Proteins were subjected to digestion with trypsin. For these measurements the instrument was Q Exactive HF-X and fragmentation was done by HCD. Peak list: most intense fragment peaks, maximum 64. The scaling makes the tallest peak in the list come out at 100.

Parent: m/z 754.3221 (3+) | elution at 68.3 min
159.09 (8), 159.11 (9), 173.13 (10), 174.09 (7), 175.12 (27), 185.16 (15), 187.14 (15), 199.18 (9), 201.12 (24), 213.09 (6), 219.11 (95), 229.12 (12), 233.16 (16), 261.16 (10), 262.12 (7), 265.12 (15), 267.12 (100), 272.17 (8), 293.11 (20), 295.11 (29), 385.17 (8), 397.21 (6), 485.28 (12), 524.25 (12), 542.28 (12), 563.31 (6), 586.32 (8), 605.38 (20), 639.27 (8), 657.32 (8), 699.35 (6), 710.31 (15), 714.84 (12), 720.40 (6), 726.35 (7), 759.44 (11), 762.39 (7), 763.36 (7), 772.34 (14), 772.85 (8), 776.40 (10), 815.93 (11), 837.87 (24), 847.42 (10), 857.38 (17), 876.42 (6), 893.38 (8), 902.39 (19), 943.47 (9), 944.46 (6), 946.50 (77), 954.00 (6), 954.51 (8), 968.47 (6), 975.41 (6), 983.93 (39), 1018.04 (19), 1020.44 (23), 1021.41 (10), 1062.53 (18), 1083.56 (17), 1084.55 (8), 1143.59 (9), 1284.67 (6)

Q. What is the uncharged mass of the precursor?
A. Neutral mass = 3 × (m/z − 1.00728) = 2259.944 Da.

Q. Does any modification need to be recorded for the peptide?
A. Modifications to report: none.

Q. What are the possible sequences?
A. {"YMYEMDDTEHPEDGIFIR": "99%"}

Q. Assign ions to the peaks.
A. y1+ 175.12, int(IF-CO) 233.16, int(IF) 261.16, int(YE-CO) 265.12, a2+ 267.12, int(YE) 293.11, b2+ 295.11, y9++ 542.28, y5+ 605.38, y11++ 657.32, y12++ 714.84, y6+ 720.40, y14++ 837.87, y15-H2O++ 893.38, y15++ 902.39, y8+ 946.50, y16-NH3++ 975.41, y16++ 983.93, y9+ 1083.56

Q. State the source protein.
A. Mitotic checkpoint protein BUB3 (BUB3, O43684), residues 297 to 314.

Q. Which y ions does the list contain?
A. y1, y5, y6, y8, y9, y11, y12, y14, y15 and y16.

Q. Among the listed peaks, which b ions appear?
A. b2.